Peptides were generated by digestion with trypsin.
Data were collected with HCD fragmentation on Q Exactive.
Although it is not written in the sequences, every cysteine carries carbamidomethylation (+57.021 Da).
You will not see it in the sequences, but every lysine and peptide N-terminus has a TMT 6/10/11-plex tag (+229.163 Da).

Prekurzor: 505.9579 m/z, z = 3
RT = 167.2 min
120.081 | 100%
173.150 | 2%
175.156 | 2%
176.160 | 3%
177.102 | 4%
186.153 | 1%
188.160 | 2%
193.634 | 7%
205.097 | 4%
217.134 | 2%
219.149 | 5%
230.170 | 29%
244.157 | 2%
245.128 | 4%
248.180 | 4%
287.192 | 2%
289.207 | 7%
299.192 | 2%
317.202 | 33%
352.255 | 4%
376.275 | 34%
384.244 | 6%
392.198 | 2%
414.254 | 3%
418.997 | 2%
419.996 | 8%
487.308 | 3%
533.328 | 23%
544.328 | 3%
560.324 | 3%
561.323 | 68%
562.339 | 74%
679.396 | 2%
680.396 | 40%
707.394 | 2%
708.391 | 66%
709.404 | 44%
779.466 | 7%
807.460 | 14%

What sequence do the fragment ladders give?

The neutral mass is 1514.852 Da for the 3+ precursor at m/z 505.9579.

y series from the C-terminal end, starting value H2O + H+ (19.018):
y1 376.275: +357.257 = K(+229.16)
y? 562.339: +186.064 = a gap consistent with W, or A + D, or E + G
y? 709.404: +147.065 = F
Final y -> MH+: 806.46 = a stretch that the mass alone does not identify

Take a proton (1.007) as the start and read the b series from the N-terminus:
b1 317.202: +316.195 = S with the terminal +229.16
b2 414.254: +97.052 = P
b3 561.323: +147.069 = F
b4 708.391: +147.068 = F
b5 807.460: +99.069 = V

What the steps support is SPFFVF{186.064}K; they leave the rest open.

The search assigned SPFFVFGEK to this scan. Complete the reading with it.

186.064 Da is GE, whose residues add up to 186.064.
Total: 1514.854 Da calculated, 1514.852 Da from the precursor.

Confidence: 99%
Assignments:
ion	m/z
y1 +K	376.275
y3 +GE	562.339
y4 +F	709.404
b1 +S	317.202
b2 +P	414.254
b3 +F	561.323
b4 +F	708.391
b5 +V	807.460
y2-H2O	487.308
y2-H2O(2+)	244.157
y3-H2O	544.328
a1	289.207
a3	533.328
a4	680.396
a5	779.466
internal FG-CO	177.102
internal FG	205.097
internal PF-CO	217.134
internal PF	245.128
internal PFF	392.198
immonium F	120.081
tag ion	230.170